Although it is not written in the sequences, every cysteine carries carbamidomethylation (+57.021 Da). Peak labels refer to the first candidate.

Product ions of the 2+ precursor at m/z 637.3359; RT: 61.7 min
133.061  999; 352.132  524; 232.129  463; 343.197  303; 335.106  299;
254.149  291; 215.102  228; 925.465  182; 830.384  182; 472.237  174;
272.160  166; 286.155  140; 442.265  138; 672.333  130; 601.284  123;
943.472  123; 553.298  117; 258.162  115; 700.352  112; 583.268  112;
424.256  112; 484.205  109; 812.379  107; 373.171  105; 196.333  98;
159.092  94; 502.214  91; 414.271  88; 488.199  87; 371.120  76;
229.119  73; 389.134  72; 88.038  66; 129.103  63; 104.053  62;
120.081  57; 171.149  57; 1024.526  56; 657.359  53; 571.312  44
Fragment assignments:
immonium D	88.038
y1	133.061
y2-NH3	215.102
int VE	229.119
y2	232.129
b3-H2O	254.149
b3	272.160
b4	343.197
int VEGS	373.171
a5	414.271
b5-H2O	424.256
b5	442.265
b6-H2O	553.298
b6	571.312
b9-H2O	812.379
b9	830.384
b10-H2O	925.465
b10	943.472
b11-H2O	1024.526
Candidate peptides: {"GTIAVEGSDLVVN": 0.99}
Elemental formula: C54H92N14O21
Calculated monoisotopic mass: 1272.6561 Da
Precursor error: +0.9 ppm
Bond coverage: 8 of 12
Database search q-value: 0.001
Measured neutral mass: 1272.657 Da
Order not shown by the fragments: G1-I3, G7-D9

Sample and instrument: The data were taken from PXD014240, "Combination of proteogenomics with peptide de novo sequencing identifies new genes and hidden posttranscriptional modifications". Species of origin: Sordaria macrospora. Sample conditions: strain: R19027 (wild type); genotype: wild type; genome: PRJNA391581; material: mycelium; time: 7 days; medium: BMM liquid medium; method: trypsin digestion, pH 8. The protease used was trypsin.